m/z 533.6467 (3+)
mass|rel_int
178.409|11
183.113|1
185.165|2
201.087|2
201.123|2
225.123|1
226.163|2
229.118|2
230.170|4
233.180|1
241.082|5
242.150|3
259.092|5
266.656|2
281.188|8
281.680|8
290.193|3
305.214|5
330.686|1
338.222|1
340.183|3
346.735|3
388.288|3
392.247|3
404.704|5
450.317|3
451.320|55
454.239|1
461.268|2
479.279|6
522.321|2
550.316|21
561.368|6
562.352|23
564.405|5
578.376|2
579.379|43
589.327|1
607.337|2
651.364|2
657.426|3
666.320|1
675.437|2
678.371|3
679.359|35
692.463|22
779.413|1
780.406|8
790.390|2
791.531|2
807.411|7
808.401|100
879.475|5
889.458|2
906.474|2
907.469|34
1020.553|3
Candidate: (tmtpro)-SSAEEVLQK(tmtpro) (99%)
PTMs: a TMTpro tag on the N-terminus and a TMTpro tag on K9; Molecular formula: C57[13C]14H121N13[15N]4O23; Theoretical neutral mass: 1597.9172 Da; Matched intensity: 85%; Backbone bonds with an ion: 8 of 8; Protein: Ubiquitin-like modifier-activating enzyme 6 (UBA6, A0AVT1); Protein's organism: Homo sapiens; Observed mass: 1597.918 Da; Specificity: one end was not made by the enzyme
Fragment matches: 808.401 -> b5, 451.320 -> y1, 579.379 -> y2, 679.359 -> b4, 907.469 -> b6, 562.352 -> y2-17, 692.463 -> y3, 550.316 -> b3, 780.406 -> a5, 281.680 -> y2-17^2, 479.279 -> b2, 561.368 -> y2-18, 259.092 -> int(EE), 879.475 -> a6, 305.214 -> tag ion, 241.082 -> int(EE-18), 242.150 -> int(LQ), 392.247 -> b1, 1020.553 -> b7, 290.193 -> y2^2, 346.735 -> y3^2, 651.364 -> a4, 461.268 -> b2-18, 226.163 -> y1^2, 675.437 -> y3-17, 522.321 -> a3, 201.087 -> int(AE), 790.390 -> b5-18, 889.458 -> b6-18, 791.531 -> y4, 201.123 -> int(EV-28), 229.118 -> int(EV), 338.222 -> y3-17^2

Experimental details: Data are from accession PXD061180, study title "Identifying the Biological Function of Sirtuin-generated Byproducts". Biological source: Homo sapiens. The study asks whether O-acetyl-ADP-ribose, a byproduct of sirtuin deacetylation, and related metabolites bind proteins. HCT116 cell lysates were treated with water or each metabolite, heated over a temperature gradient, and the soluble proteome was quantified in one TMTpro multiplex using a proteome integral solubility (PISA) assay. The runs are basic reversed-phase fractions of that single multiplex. The sample: strain: HCT116; material: cell lysate; extract: soluble fraction after 48-58 °C heat gradient; multiplexed treatments: water control, O-acetyl-ADP-ribose, ADP-ribose, nicotinamide, NAD, AMP (1 mM each). The digesting enzyme was trypsin. These are HCD spectra acquired on Orbitrap Fusion Lumos.